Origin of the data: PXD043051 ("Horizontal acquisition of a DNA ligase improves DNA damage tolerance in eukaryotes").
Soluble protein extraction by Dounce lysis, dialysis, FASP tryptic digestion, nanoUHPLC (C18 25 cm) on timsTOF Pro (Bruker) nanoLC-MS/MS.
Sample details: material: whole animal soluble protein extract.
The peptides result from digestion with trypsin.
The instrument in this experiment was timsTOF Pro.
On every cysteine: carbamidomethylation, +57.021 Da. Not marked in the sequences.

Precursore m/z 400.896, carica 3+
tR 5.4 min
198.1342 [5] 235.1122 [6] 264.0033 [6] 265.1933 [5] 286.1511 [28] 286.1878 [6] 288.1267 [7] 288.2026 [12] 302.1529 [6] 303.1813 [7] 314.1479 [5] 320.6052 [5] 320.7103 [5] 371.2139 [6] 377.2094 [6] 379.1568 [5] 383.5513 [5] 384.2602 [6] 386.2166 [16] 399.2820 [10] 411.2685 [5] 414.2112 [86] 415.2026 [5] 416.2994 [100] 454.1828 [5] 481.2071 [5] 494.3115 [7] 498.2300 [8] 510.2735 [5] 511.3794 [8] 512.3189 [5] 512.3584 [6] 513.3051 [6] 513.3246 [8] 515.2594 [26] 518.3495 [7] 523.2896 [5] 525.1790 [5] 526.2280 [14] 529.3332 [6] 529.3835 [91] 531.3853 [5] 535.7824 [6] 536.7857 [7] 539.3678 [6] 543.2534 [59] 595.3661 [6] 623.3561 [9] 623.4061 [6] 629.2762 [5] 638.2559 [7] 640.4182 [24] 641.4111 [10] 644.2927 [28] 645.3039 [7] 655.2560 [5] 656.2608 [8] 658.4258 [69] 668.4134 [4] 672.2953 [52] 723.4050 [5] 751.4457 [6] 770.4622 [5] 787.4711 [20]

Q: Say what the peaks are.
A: y4^2 (265.1933) | b2 (286.1511) | y2-NH3 (286.1878) | y5-H2O^2 (320.7103) | a3 (386.2166) | b3 (414.2112) | y3 (416.2994) | int ELLR (512.3189) | y4-NH3 (512.3584) | a4 (515.2594) | b4-NH3 (526.2280) | y4 (529.3835) | b4 (543.2534) | y5-H2O (640.4182) | y5 (658.4258) | b5 (672.2953) | y6 (787.4711)

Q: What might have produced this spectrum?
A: REQEELLRK
Chance of being right: 99%

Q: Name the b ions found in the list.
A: b2, b3, b4 and b5.